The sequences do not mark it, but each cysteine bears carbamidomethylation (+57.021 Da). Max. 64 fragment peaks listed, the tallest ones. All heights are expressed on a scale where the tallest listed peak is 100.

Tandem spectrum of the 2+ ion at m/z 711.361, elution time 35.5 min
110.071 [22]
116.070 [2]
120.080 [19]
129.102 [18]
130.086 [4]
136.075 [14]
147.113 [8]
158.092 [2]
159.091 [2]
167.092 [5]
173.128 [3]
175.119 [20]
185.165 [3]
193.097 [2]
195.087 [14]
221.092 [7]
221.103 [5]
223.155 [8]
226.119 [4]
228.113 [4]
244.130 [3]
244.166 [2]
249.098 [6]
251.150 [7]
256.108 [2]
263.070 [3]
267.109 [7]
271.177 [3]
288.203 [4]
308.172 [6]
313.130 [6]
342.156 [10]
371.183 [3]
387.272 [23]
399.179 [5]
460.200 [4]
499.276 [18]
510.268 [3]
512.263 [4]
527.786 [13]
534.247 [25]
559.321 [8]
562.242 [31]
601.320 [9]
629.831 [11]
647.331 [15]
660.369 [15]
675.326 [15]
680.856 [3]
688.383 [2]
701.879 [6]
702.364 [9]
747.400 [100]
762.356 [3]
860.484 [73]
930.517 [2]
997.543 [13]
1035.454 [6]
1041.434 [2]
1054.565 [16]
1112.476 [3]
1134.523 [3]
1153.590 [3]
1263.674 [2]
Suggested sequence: YGFGHISTGDVLR, probability 0.99
Modified residues: none
Elemental formula: C64H96N18O19
Theoretical neutral mass: 1420.7099 Da
Matched intensity: 82%
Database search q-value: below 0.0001
Taxon: Prevotella intermedia
Measured neutral mass: 1420.707 Da
Order not fixed by the main ion series: G9-D10
Peak labels: y1 175.12 | y2 288.20 | y3 387.27 | y5 559.32 | y6 660.37 | y7 747.40 | y8 860.48 | y9 997.54 | y9++ 499.28 | y10 1054.57 | y10++ 527.79 | y11++ 601.32 | y12++ 629.83 | b2 221.09 | b5 562.24 | b6 675.33 | b7 762.36 | b10 1035.45 | b11 1134.52 | y1-NH3 158.09 | y2-NH3 271.18 | a2 193.10 | a5 534.25 | a6 647.33 | parent-H2O++ 702.36 | internal-GH-CO 167.09 | internal-GH 195.09 | internal-HI-CO 223.16 | internal-HI 251.15 | internal-GHI 308.17 | internal-FGH 342.16 | internal-GFGH 399.18 | imm H 110.07 | imm F 120.08 | imm Y 136.08

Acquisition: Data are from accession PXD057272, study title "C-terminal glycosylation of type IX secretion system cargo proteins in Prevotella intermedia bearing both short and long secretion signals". The biological material was derived from Prevotella intermedia ATCC 25611 = DSM 20706. The sample: strain: ATCC 25611; medium: brain-heart infusion and tryptic soy broth with hemin, vitamin K and cysteine; time: 24 h growth. Proteins were cut into peptides with trypsin. For these measurements the instrument was Orbitrap Fusion Lumos.